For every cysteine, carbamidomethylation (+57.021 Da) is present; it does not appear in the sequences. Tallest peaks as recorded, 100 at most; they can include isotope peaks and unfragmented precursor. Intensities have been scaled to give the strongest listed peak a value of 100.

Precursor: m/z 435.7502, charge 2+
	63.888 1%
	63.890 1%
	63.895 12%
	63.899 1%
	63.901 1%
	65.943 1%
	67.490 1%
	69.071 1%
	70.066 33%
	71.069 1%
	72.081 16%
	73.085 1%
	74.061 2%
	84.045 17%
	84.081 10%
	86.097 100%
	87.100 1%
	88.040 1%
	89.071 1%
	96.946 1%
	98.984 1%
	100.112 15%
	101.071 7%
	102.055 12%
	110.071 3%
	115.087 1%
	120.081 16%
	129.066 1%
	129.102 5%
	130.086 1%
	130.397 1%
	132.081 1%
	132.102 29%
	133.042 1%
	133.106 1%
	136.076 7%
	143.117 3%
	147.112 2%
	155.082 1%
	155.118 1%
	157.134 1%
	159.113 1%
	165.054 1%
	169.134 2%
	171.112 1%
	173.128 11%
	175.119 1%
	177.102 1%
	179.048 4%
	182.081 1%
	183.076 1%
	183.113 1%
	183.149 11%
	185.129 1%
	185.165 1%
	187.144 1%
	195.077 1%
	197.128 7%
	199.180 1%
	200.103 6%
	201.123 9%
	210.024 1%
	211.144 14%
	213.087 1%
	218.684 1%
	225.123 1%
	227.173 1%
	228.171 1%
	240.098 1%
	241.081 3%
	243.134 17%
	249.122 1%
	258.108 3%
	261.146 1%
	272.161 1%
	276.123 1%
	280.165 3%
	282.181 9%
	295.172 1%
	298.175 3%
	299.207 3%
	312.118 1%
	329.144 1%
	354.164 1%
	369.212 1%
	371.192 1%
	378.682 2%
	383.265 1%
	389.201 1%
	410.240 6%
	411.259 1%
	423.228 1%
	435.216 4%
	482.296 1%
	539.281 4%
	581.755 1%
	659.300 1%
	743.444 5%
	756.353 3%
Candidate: LSPLAQEL (confident)
Modified residues: none
Formula: C39H67N9O13
Monoisotopic mass: 869.4858 Da
Share of listed intensity explained: 66%
Cleavages seen: 6 of 7
Source protein: Apolipoprotein A-I (APOA1, P15497)
Taxon: Bos taurus
Observed mass: 869.486 Da
Termini: one end was not made by the enzyme
Order not shown by the fragments: L1-S2
Assignments: 70.07 [imm P] | 71.07 [imm P iso1] | 84.05 [imm E-H2O] | 86.10 [imm L/I] | 87.10 [imm L/I iso1] | 101.07 [imm Q] | 102.06 [imm E] | 132.10 [y1] | 133.11 [y1 iso1] | 157.13 [int. LA-CO] | 173.13 [a2] | 183.11 [b2-H2O] | 183.15 [int. PL-CO] | 185.13 [int. LA] | 200.10 [int. AQ] | 201.12 [b2] | 211.14 [int. PL] | 240.10 [int. QE-H2O] | 243.13 [y2-H2O] | 258.11 [int. QE] | 261.15 [y2] | 280.17 [b3-H2O] | 282.18 [int. PLA] | 298.18 [b3] | 329.14 [int. AQE] | 369.21 [int. SPLA] | 371.19 [y3-H2O] | 383.27 [a4] | 389.20 [y3] | 410.24 [int. PLAQ] | 411.26 [b4] | 482.30 [b5] | 539.28 [int. PLAQE]

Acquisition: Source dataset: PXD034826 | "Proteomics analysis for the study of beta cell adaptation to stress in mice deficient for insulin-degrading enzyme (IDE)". This one is from Mus musculus. Sample details: strain: NOD; material: pancreatic islets. Proteolysis: trypsin. The instrument used was timsTOF. Fragments with a clear isotope pattern were recalculated as singly charged ions.